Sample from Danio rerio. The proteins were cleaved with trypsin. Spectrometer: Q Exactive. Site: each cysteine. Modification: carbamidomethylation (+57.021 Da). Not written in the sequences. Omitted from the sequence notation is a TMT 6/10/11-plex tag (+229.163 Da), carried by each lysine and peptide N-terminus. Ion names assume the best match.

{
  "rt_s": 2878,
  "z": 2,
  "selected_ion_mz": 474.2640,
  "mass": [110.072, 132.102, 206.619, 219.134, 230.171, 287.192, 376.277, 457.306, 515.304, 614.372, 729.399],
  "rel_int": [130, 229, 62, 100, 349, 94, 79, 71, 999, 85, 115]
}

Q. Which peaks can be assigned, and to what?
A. y(1) at 132.102; y(2) at 219.134; b(1) at 287.192; b(3) at 515.304; b(4) at 614.372; b(5) at 729.399; tag ion at 230.171

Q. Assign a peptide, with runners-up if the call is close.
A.
1. GLDVDSL, probability 98%